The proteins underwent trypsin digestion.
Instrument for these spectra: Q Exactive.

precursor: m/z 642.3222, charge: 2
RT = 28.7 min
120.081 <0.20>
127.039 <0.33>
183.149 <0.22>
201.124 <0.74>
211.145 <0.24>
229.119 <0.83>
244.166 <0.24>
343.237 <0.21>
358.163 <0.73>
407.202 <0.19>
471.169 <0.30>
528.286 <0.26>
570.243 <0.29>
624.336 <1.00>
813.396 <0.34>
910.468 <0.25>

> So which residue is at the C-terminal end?
K, lysine.

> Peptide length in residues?
Number of residues: 11.

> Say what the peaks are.
183.149 internal LP-CO, 201.124 a2, 211.145 internal LP, 229.119 b2, 244.166 y2, 343.237 y3, 358.163 b3, 407.202 y7++, 471.169 internal PDEE, 570.243 internal PDEEV, 813.396 y7

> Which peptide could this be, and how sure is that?
#1 VEELPDEEVPK [0.99]